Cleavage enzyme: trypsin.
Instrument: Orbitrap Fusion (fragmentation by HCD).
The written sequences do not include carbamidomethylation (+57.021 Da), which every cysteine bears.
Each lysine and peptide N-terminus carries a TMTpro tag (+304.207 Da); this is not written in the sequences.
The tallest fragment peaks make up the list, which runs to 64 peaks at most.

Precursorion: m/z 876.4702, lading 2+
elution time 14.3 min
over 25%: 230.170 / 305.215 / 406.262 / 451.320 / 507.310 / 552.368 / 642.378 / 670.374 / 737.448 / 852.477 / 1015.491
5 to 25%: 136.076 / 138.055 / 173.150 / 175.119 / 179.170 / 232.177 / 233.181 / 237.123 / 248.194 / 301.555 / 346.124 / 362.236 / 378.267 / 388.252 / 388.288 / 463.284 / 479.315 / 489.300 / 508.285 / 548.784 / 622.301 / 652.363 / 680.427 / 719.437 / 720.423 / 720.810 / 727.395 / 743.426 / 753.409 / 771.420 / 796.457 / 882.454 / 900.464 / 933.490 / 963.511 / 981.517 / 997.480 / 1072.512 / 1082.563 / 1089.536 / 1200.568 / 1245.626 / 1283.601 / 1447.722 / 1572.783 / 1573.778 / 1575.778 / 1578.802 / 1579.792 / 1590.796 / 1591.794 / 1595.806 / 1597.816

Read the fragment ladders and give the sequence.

The precursor ion at m/z 876.4702 carries charge 2+, so its neutral mass is 1750.926 Da.

y series, read from the C-terminus, starting from water plus a proton (19.018):
y1 451.320: +432.302 = K(+304.21)
y2 552.368: +101.048 = T
y3 680.427: +128.059 = Q
y4 737.448: +57.021 = G
y5 852.477: +115.029 = D
y6 981.517: +129.040 = E
y7 1082.563: +101.046 = T
y8 1245.626: +163.063 = Y
From the last y ion up to MH+: 506.31 = tentatively T + T, after taking off the terminal +304.21

The b series goes from the N-terminus, and its starting value is a proton (1.007):
b1 406.262: +405.255 = T with the terminal +304.21
b2 507.310: +101.048 = T
b3 670.374: +163.064 = Y
b4 771.420: +101.046 = T
b5 900.464: +129.044 = E
b6 1015.491: +115.027 = D
b7 1072.512: +57.021 = G
b8 1200.568: +128.056 = Q
MH+ less water exceeds the last b ion by 533.35, corresponding to possibly K(+304.21) + T (order not shown)

The peptide assignment is TTYTEDGQTK, for which the calculated mass is 1750.923 Da.

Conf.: confident
Ions assigned:
136.08 imm(Y)
305.22 intact tag
346.12 int TED
378.27 a1
406.26 b1
451.32 y1
479.32 a2
489.30 b2-H2O
507.31 b2
552.37 y2
642.38 a3
652.36 b3-H2O
670.37 b3
680.43 y3
719.44 y4-H2O
720.42 y4-NH3
737.45 y4
743.43 a4
753.41 b4-H2O
771.42 b4
852.48 y5
882.45 b5-H2O
900.46 b5
963.51 y6-H2O
981.52 y6
997.48 b6-H2O
1015.49 b6
1072.51 b7
1082.56 y7
1200.57 b8
1245.63 y8
1283.60 b9-H2O